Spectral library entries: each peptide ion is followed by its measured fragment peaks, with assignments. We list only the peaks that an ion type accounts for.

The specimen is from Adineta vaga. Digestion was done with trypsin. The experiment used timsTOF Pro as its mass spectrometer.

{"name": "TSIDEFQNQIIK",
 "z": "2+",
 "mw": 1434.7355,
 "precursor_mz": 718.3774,
 "peak_list": [[260.199,0.21,"y2"],[284.164,0.11,"b3-H2O"],[417.197,0.16,"b4"],[501.346,0.09,"y4"],[615.385,0.22,"y5"],[675.297,0.10,"b6-H2O"],[693.313,0.10,"b6"],[726.409,0.09,"y6-NH3"],[743.442,0.46,"y6"],[890.514,0.49,"y7"],[1019.551,0.43,"y8"],[1116.561,0.10,"y9-H2O"],[1134.578,1.00,"y9"],[1247.668,0.21,"y10"]]}
Match confidence: high, 99%

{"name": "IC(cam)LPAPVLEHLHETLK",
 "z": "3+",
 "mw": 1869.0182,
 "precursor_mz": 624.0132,
 "peak_list": [[274.122,0.19,"b2"],[387.205,0.06,"b3"],[560.314,0.08,"y9(2+)"],[601.343,0.06,"y10-NH3(2+)"],[607.344,0.06,"PAPVLE internal"],[627.347,0.09,"y5"],[693.890,0.15,"y12(2+)"],[877.492,0.19,"y7"],[988.515,0.05,"y8-H2O"],[1006.546,0.05,"y8"],[1119.615,0.14,"y9"],[1315.740,1.00,"y11"],[1483.825,0.85,"y13"],[1578.895,0.07,"y14-H2O"],[1596.916,0.22,"y14"]]}
Match confidence: high, 99%

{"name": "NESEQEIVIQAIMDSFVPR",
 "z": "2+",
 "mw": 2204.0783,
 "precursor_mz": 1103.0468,
 "peak_list": [[272.171,0.07,"y2"],[371.241,0.06,"y3"],[588.225,0.07,"b5"],[605.345,0.12,"y5"],[700.244,0.03,"b6-NH3"],[717.271,0.22,"b6"],[720.367,0.18,"y6"],[802.353,0.06,"a7"],[813.326,0.08,"b7-NH3"],[830.354,0.26,"b7"],[851.409,0.23,"y7"],[901.434,0.05,"a8"],[912.391,0.07,"b8-NH3"],[929.420,0.25,"b8"],[964.493,0.14,"y8"],[1035.530,0.17,"y9"],[1042.508,0.13,"b9"],[1163.590,0.24,"y10"],[1276.673,0.07,"y11"],[1354.691,0.05,"b12"],[1375.744,0.06,"y12"],[2205.085,1.00,"prec"]]}
Match confidence: high, 99%